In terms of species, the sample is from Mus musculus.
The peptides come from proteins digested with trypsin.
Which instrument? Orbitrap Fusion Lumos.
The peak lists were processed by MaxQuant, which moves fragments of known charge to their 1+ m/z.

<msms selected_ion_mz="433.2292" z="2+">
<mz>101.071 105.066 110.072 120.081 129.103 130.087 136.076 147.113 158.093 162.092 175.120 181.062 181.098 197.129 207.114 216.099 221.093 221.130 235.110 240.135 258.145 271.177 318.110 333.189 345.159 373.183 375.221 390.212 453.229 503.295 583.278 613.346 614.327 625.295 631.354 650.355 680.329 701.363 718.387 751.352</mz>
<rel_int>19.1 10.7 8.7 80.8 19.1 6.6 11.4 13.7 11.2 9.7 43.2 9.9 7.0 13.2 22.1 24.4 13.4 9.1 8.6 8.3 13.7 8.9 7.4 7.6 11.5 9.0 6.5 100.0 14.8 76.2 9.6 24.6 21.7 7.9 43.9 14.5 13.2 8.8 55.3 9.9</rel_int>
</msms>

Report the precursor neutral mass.
Result 864.444 Da; calc: (m/z − 1.00728) × 2.

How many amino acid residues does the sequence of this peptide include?
8 residues long.

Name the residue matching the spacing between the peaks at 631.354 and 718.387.
They sit 87.033 apart, and that matches serine (S) (residue mass 87.032).

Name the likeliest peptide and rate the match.
FSQIGGTR (confidence 0.99)

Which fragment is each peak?
175.120 y1, 333.189 y3, 390.212 y4, 503.295 y5, 631.354 y6, 718.387 y7, 235.110 b2, 158.093 y1-17, 373.183 y4-17, 613.346 y6-18, 614.327 y6-17, 701.363 y7-17, 345.159 b3-18, 207.114 a2, 216.099 int. SQ, 101.071 imm(Q), 120.081 imm(F)

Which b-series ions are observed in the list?
b2.

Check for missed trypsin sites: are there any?
No.

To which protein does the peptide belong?
Transcription termination factor 1 (Ttf1, Q62187), residues 630 to 637.

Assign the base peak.
m/z 390.212 is due to y4, that is, the last 4 residues (GGTR), charge 1+.